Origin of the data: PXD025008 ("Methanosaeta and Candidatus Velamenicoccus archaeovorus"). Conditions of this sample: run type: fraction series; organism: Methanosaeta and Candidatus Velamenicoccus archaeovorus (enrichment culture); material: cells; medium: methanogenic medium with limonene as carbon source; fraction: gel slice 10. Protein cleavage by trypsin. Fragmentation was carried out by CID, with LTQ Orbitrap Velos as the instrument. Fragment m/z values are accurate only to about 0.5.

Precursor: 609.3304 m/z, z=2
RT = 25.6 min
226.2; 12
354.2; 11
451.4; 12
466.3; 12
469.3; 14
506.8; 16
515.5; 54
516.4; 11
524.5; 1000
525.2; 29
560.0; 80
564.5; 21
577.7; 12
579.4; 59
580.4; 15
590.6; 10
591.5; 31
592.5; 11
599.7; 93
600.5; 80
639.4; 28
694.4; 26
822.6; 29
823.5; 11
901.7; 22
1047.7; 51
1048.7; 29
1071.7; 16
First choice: VAPQKDLGFDK
Probability correct: 0.99
Next best: none
Modified residues: none | Formula: C55H88N14O17 | Calculated monoisotopic mass: 1216.6452 Da | Precursor mass error: +0.9 ppm | Precursor neutral mass: 1216.646 Da | Residues the ladder does not order: P3-Q4, G8-D10
Labelled peaks: 466.3 (y4), 579.4 (y5), 694.4 (y6), 822.6 (y7), 1047.7 (y9), 560.0 (y10^2+), 639.4 (b6), 1071.7 (b10), 515.5 (y9-H2O^2+), 524.5 (b5 or y9^2+), 580.4 (y5 isotope), 823.5 (y7 isotope), 1048.7 (y9 isotope)